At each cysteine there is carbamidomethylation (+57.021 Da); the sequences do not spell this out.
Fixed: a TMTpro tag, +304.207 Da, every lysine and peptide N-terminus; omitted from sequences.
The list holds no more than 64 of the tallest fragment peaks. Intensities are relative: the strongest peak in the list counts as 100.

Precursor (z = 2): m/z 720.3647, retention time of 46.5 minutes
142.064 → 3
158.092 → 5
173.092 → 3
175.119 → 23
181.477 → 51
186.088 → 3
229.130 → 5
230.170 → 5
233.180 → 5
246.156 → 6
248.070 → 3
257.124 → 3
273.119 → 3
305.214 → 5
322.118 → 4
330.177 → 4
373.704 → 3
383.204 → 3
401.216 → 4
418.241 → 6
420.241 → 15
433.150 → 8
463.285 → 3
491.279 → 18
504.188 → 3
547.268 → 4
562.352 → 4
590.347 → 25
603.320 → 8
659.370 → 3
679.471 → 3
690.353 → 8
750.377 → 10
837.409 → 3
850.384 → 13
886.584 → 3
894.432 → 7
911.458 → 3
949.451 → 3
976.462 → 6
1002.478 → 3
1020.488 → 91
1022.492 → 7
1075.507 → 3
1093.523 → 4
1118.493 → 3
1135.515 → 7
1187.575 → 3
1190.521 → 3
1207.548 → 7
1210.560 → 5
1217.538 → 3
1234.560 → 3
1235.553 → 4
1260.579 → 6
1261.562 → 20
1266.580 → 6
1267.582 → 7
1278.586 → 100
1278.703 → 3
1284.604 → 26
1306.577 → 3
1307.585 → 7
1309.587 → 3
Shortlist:
1. DAVCSGQATAR: 0.99
Modified residues: only the fixed ones | Precursor error: -0.7 ppm | Matched intensity: 49% | Bonds covered: 10 of 10 | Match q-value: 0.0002 | Species: Mus musculus | Precursor neutral mass: 1438.715 Da | Order not shown by the fragments: none
Fragment annotation: {"y1": 175.119, "y2": 246.156, "y4": 418.241, "y6": 603.320, "y7": 690.353, "y8": 850.384, "y9": 949.451, "y10": 1020.488, "b1": 420.241, "b2": 491.279, "b3": 590.347, "b4": 750.377, "b5": 837.409, "b6": 894.432, "b7": 1022.492, "b8": 1093.523, "y1-NH3": 158.092, "y2-NH3": 229.130, "y3-NH3": 330.177, "y4-NH3": 401.216, "y10-H2O": 1002.478, "b8-H2O": 1075.507, "a2": 463.285, "a3": 562.352, "int(AT)": 173.092, "int(GQ)": 186.088, "int(CS)": 248.070, "int(GQA)": 257.124, "int(SGQ)": 273.119, "int(CSGQ)": 433.150, "tag ion": 305.214}

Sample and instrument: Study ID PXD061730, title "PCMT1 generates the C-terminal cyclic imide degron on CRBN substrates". Organisms in this study: Homo sapiens and Mus musculus. Digestion protease: trypsin. Fragmentation was carried out by HCD, with Orbitrap Eclipse as the instrument.